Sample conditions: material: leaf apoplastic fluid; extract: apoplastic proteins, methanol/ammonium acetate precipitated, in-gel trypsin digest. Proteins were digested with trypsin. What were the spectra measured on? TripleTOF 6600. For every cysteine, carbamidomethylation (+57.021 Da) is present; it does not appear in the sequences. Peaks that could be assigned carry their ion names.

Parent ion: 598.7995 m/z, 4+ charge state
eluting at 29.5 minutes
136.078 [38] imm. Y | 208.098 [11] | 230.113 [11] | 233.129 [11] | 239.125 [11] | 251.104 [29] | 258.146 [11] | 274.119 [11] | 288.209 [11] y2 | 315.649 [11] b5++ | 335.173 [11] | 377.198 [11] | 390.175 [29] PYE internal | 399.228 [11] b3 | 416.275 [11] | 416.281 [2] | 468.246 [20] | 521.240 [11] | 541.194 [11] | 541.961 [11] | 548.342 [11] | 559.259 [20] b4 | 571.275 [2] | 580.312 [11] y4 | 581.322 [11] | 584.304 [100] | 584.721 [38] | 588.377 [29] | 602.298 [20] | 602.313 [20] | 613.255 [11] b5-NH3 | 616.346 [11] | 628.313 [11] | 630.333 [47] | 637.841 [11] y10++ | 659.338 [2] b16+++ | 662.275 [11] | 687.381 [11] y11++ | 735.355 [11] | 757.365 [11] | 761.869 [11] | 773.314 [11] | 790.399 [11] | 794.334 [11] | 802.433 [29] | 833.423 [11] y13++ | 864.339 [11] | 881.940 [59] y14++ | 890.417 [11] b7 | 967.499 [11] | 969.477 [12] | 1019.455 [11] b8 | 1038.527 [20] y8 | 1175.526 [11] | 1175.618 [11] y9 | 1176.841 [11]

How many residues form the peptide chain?
Residues: 19.

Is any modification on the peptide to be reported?
Nope.

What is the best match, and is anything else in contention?
RLECAPYEVVHSQKDYEIR (almost certain, 99%)